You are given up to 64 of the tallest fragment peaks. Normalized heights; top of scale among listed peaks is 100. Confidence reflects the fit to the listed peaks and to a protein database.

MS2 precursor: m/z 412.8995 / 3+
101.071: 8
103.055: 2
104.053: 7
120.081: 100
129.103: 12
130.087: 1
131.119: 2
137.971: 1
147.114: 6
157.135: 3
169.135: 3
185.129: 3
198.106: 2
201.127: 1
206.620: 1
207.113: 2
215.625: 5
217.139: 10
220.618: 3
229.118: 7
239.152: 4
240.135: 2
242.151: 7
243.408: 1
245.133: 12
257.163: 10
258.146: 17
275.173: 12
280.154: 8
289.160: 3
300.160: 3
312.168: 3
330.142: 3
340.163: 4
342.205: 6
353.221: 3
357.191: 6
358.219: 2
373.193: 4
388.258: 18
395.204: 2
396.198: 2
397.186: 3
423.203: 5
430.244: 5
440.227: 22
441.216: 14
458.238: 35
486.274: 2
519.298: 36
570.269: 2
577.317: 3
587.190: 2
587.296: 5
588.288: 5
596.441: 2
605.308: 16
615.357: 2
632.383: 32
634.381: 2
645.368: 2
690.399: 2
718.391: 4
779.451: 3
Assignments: 101.071 [imm(Q)], 104.053 [imm(M)], 120.081 [imm(F)], 129.103 [y1-H2O], 130.087 [y1-NH3], 147.114 [y1], 217.139 [int. LM-CO], 220.618 [b5-H2O++], 242.151 [int. LQ], 245.133 [int. LM], 257.163 [y2-H2O], 258.146 [y2-NH3], 275.173 [y2], 330.142 [int. GGNT], 340.163 [b4-NH3], 357.191 [b4], 358.219 [int. LML], 373.193 [int. MLQ], 388.258 [y3], 430.244 [a5], 440.227 [b5-H2O], 441.216 [b5-NH3], 458.238 [b5], 486.274 [int. LMLQ], 519.298 [y4], 577.317 [a6], 587.296 [b6-H2O], 605.308 [b6], 615.357 [y5-NH3], 632.383 [y5], 690.399 [a7], 718.391 [b7], 779.451 [y6]
Leading candidate: KGGNTFLMLQK [firm]
Modifications: none
Theoretical neutral mass: 1235.6696 Da
Precursor mass error: +5.7 ppm
Bonds covered: 7 of 10
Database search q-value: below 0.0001
Source protein: Flavodoxin family protein (C3Y92_15260, A0A4V0YR44)

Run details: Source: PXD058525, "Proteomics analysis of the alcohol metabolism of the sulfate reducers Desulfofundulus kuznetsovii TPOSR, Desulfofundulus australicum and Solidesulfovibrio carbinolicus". Label-free proteomics of sulfate-reducing bacteria grown on different alcohols as electron donors, with lactate as a non-alcohol control, to identify the alcohol dehydrogenases and aldehyde oxidoreductases used. Desulfofundulus kuznetsovii TPOSR was grown on methanol, ethanol, propanediols, butanol, pentanol and heptanol, with and without cobalt and vitamin B12. Desulfofundulus australicum and Solidesulfovibrio carbinolicus were grown on methanol, ethanol and lactate, in biological triplicates. Conditions of this sample: material: cells; genotype: wild type; treatment: electron donor: methanol; dose: 20 mM; medium: sulfate basal medium with cobalt and vitamin B12; time: mid-exponential phase. Peptides were produced with trypsin as the protease. Instrument and fragmentation method: Orbitrap Exploris 480, HCD.